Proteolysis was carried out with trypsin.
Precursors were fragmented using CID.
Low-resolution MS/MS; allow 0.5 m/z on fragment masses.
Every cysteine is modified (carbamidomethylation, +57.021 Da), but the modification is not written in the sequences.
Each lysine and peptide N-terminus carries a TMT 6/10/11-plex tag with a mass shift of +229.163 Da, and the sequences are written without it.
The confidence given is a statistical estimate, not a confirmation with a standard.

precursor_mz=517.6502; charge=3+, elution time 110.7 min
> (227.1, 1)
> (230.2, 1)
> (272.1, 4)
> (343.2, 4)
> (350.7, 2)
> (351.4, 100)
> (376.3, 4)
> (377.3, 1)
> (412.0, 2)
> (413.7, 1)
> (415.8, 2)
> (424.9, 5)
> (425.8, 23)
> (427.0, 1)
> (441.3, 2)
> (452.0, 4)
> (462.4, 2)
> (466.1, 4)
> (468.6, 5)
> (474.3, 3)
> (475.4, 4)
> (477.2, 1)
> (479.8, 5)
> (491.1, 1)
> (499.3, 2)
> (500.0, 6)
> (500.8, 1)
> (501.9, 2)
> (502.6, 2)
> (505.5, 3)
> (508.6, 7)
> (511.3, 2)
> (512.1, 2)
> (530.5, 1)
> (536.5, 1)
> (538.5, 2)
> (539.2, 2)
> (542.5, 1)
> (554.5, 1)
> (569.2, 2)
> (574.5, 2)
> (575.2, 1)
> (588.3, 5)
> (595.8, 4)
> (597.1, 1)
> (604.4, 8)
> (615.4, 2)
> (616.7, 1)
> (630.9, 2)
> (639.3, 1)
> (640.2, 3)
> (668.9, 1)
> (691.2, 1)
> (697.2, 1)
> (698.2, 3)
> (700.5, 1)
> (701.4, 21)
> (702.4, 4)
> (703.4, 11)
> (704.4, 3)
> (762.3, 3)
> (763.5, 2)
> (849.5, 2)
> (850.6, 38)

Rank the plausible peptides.
FVNLFPEVK
Reliability: 0.99

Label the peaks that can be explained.
mz,ion
351.4,y4++
376.3,y1
424.9,y5++
425.8,b5++
474.3,b6++
475.4,y2
604.4,y3
701.4,y4
702.4,y4 isotope
703.4,b4
704.4,b4 isotope
850.6,b5